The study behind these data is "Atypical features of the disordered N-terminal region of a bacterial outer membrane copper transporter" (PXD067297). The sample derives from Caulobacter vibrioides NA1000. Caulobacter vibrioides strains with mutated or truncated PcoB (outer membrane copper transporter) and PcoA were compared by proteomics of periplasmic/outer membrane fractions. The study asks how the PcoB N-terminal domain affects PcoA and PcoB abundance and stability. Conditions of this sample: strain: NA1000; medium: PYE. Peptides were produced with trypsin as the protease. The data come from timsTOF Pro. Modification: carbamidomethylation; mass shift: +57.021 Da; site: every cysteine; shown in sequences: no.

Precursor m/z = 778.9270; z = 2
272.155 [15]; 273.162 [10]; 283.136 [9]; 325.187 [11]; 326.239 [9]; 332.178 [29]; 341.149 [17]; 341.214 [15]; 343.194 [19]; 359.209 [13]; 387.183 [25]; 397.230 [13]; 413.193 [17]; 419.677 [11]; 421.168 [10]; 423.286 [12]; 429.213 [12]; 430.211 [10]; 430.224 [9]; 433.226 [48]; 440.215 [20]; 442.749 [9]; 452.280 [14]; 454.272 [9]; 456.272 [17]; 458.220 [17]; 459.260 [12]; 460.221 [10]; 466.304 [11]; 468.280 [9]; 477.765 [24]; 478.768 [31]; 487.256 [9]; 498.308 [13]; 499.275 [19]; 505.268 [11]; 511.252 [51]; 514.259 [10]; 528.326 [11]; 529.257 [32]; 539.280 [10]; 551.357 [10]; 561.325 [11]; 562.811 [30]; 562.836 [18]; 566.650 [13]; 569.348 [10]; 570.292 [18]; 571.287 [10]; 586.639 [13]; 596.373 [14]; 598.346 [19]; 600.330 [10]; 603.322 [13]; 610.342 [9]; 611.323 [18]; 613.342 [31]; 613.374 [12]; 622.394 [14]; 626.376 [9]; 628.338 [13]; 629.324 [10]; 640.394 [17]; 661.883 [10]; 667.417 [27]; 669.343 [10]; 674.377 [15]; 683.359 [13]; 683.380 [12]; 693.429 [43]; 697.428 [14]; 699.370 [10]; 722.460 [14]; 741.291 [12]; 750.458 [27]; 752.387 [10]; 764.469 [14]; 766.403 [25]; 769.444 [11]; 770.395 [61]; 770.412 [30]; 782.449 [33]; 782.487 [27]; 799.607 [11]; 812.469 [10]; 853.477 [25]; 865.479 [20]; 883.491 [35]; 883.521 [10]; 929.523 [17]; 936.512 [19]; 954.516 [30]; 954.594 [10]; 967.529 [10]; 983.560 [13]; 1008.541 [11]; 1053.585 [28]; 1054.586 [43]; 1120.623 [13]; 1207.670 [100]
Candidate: TVADAAVAALAVATLAE (confidence 99%)
Mods: none | Calculated mass: 1555.8457 Da | Matched intensity: 37% | Backbone bonds with an ion: 12 of 16 | From protein: Inner membrane protein (CCNA_00072, A0A0H3C2N3) | Organism: Caulobacter vibrioides | Neutral mass: 1555.839 Da | Specificity: one end was not made by the enzyme
Peak identities:
272.155  b3
332.178  y3
343.194  internal-AVAT
387.183  b4
430.224  a5
433.226  y4
440.215  b5-H2O
458.220  b5
511.252  b6-H2O
529.257  b6
603.322  y6
674.377  y7
699.370  b8
752.387  b9-H2O
769.444  y8-H2O
770.395  b9
770.412  parent-NH3 2+
865.479  b10-H2O
883.491  b10
929.523  y10
936.512  b11-H2O
954.516  b11
1053.585  b12
1207.670  b14-H2O